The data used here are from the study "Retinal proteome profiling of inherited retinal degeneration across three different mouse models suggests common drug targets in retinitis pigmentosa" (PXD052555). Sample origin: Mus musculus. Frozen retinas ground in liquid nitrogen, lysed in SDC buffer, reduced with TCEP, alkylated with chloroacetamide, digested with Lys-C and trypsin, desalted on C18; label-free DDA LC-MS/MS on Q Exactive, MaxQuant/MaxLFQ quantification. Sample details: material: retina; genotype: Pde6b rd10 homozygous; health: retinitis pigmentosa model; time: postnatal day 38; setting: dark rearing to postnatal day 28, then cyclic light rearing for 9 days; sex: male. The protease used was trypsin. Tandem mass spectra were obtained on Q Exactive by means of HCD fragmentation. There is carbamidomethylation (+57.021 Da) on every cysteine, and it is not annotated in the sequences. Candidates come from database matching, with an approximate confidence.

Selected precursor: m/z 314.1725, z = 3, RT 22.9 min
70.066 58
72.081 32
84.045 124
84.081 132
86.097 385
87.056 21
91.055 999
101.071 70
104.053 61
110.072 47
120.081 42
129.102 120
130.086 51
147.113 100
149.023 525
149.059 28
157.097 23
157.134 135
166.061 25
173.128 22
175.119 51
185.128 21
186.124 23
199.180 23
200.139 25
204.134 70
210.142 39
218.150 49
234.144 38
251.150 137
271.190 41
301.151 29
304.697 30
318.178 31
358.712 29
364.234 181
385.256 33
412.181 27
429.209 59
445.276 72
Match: IHLMQNGK
Confidence: 0.99
Chemical formula: C40H69N13O11S; Monoisotopic mass: 939.4960 Da; Precursor error: -0.4 ppm; Intensity explained: 41%; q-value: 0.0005; Stretches of unproven order: I1-H2, M4-Q5
What each peak is:
70.066 58 ?
72.081 32 ?
84.045 124 imm. Q-17
84.081 132 imm. K-17
86.097 385 imm. L/I
87.056 21 imm. N
91.055 999 ?
101.071 70 imm. Q
104.053 61 imm. M
110.072 47 imm. H
120.081 42 ?
129.102 120 y1-18
130.086 51 y1-17
147.113 100 y1
149.023 525 ?
149.059 28 ?
157.097 23 ?
157.134 135 ?
166.061 25 ?
173.128 22 ?
175.119 51 ?
185.128 21 ?
186.124 23 y2-18
199.180 23 ?
200.139 25 ?
204.134 70 y2
210.142 39 ?
218.150 49 ?
234.144 38 ?
251.150 137 b2
271.190 41 ?
301.151 29 y3-17
304.697 30 ?
318.178 31 y3
358.712 29 ?
364.234 181 b3
385.256 33 ?
412.181 27 ?
429.209 59 y4-17
445.276 72 ?